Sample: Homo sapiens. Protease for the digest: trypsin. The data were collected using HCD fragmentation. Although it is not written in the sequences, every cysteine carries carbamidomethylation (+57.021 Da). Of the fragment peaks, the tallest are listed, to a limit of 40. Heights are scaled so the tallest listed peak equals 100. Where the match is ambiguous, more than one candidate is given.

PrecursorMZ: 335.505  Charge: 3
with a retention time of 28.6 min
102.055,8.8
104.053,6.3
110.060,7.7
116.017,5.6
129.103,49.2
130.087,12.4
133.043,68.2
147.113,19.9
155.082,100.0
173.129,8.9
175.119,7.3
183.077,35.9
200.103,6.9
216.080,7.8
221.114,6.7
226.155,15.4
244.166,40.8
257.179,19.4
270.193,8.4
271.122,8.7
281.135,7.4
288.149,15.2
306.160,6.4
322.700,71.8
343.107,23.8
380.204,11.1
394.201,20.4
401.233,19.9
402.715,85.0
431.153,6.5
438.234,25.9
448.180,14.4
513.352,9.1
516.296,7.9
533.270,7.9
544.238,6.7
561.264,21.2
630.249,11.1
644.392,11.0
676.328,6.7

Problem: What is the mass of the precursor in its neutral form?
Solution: Result 1003.493 Da; calc: (m/z − 1.00728) × 3.

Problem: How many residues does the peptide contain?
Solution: The peptide is 8 residues long.

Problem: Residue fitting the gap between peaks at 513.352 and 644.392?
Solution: The gap is 131.040, which matches methionine (M), residue mass 131.040.

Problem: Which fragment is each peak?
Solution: a_1 = 102.055; imm M = 104.053; y_1-H2O = 129.103; y_1-NH3 = 130.087; imm C(cam) = 133.043; y_1 = 147.113; b_2-H2O = 183.077; y_2-H2O = 226.155; y_2 = 244.166; y_4^2 = 257.179; internal RL = 270.193; internal MR = 288.149; y_5^2 = 322.700; b_3-H2O = 343.107; y_6-NH3^2 = 394.201; internal MRL = 401.233; y_6^2 = 402.715; y_7^2 = 438.234; internal CMR = 448.180; y_4 = 513.352; internal CMRL = 561.264; b_5-H2O = 630.249; y_5 = 644.392

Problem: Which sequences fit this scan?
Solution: {"EACMRLPK": "very strong"}

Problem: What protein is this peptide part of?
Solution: Tetratricopeptide repeat protein 1 (TTC1, Q99614), residues 227 to 234.